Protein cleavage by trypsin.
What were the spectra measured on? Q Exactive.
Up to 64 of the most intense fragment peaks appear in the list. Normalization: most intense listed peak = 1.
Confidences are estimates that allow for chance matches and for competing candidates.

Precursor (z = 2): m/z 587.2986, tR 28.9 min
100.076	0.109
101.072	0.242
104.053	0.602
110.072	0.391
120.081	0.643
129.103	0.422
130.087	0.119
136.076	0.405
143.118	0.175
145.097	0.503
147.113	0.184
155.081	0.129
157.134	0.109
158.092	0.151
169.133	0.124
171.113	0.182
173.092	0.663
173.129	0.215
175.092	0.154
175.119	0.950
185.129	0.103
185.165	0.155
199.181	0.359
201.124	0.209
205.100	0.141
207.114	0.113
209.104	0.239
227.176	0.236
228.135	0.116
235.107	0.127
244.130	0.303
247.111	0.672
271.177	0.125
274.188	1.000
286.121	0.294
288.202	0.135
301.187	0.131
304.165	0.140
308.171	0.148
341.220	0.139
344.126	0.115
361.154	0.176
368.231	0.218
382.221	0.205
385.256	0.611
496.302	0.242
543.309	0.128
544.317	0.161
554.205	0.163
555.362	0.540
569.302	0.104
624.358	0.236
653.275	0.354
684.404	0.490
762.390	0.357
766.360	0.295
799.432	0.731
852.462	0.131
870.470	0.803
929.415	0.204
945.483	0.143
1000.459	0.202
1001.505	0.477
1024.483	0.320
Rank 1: ATMADEGIPIR
ID confidence: 99%
Intensity explained: 42%
Bond coverage: 8 of 10
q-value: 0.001
Observed mass: 1172.583 Da
Peptide ends: one end was not made by the enzyme
Ions assigned:
imm. M 104.05
internal GI-CO 143.12
a2 145.10
b2-H2O 155.08
y1-NH3 158.09
internal GI 171.11
b2 173.09
y1 175.12
y2-NH3 271.18
b3-H2O 286.12
y2 288.20
y3-NH3 368.23
y3 385.26
y5 555.36
y6 684.40
y7 799.43
y8-H2O 852.46
y8 870.47
y9 1001.51